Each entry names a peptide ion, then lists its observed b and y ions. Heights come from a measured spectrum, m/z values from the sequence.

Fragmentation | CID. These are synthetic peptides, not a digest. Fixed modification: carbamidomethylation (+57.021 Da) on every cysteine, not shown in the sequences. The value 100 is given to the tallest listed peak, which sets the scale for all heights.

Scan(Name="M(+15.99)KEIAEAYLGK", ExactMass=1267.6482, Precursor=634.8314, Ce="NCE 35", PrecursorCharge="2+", MZ=np.array([204.134, 276.138, 317.218, 405.180, 480.282, 518.264, 551.319, 561.779, 589.301, 680.361, 718.344, 751.398, 789.381, 864.483, 952.444, 993.525, 1065.529, 1121.620, 1122.550]), I=np.array([12, 26, 16, 37, 19, 26, 42, 9, 19, 33, 14, 84, 12, 100, 14, 98, 23, 5, 9]), assignment=["y2", "b2", "y3", "b3", "y4", "b4", "y5", "b10++", "b5", "y6", "b6", "y7", "b7", "y8", "b8", "y9", "b9", "y10", "b10"])

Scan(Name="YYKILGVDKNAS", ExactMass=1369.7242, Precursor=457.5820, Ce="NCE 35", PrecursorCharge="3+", MZ=np.array([177.087, 267.630, 284.660, 291.130, 317.164, 327.134, 341.202, 345.674, 369.713, 402.217, 419.225, 476.761, 522.806, 534.252, 540.808, 568.313, 597.830, 604.338, 633.320, 681.397, 690.342, 738.419, 803.426, 837.487, 916.510]), I=np.array([1, 4, 4, 2, 12, 49, 17, 9, 8, 7, 38, 3, 85, 100, 2, 16, 6, 49, 100, 17, 30, 26, 2, 5, 1]), assignment=["y2", "y5++", "b4++", "y3", "y6++", "b2", "b5++", "y7++", "b6++", "y8++", "y4", "b8++", "y10++", "y5", "b9++", "b4", "b10++", "y11++", "y6", "b5", "y7", "b6", "y8", "b7", "y9"])

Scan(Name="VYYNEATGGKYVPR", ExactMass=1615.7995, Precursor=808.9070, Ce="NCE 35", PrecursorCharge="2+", MZ=np.array([263.139, 272.172, 371.240, 426.202, 474.767, 534.303, 539.288, 540.245, 542.259, 596.309, 623.791, 662.398, 669.288, 677.841, 719.420, 740.325, 759.373, 776.441, 841.373, 877.489, 898.394, 948.526, 955.416, 1077.569, 1083.510, 1191.612, 1246.574, 1345.642, 1354.675, 1442.695]), I=np.array([4, 19, 10, 2, 3, 26, 5, 3, 1, 22, 5, 8, 22, 100, 19, 4, 18, 53, 2, 60, 2, 59, 2, 23, 8, 20, 13, 24, 14, 2]), assignment=["b2", "y2", "y3", "b3", "y9++", "y4", "y10++", "b4", "b10++", "y11++", "b11++", "y5", "b5", "y12++", "y6", "b6", "y13++", "y7", "b7", "y8", "b8", "y9", "b9", "y10", "b10", "y11", "b11", "b12", "y12", "b13"])